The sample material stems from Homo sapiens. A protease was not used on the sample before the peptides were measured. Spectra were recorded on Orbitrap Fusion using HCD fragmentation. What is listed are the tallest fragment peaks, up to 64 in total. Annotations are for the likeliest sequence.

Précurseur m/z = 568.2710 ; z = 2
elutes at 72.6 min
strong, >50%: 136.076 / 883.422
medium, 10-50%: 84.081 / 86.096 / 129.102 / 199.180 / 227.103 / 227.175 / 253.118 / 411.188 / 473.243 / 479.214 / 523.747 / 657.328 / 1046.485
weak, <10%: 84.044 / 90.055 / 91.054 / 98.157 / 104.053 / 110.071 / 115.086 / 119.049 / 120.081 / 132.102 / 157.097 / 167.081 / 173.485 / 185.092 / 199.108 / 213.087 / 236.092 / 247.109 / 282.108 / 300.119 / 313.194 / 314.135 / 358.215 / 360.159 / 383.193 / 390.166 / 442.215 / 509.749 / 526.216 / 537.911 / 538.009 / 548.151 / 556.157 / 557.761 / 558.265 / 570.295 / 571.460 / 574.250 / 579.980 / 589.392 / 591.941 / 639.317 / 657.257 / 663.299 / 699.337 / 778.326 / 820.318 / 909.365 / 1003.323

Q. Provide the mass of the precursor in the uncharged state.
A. 1134.527 Da [(m/z − 1.00728) × 2].

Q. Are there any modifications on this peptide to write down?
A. Modifications to report: none.

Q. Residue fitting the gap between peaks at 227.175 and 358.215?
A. The spacing of 131.040 matches methionine (M), whose residue mass is 131.040.

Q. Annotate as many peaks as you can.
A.
84.044  immonium E-18
86.096  immonium L/I
90.055  y1
104.053  immonium M
136.076  immonium Y
157.097  internal PS-28
167.081  internal PS-18
185.092  internal PS
199.108  internal PE-28
199.180  a2
213.087  internal DP
227.103  internal PE
227.175  b2
253.118  y2
282.108  internal DPS-18
300.119  internal DPS
314.135  internal SPE
358.215  b3
360.159  internal LMD
390.166  internal PEY
411.188  internal PSPE
473.243  b4
479.214  y4
570.295  b5
574.250  internal PSPEY
639.317  b6-18
657.328  b6
663.299  y6
778.326  y7
883.422  b8
909.365  y8
1046.485  b9

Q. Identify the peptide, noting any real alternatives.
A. ILMDPSPEYA (high)

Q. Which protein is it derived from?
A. DNA (cytosine-5)-methyltransferase 1 (DNMT1, P26358), residues 487 to 496.

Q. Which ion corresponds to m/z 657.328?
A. Peak at m/z 657.328, assigned b6: the first 6 residues (ILMDPS), charge 1+.

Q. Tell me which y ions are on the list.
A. y1, y2, y4, y6, y7 and y8.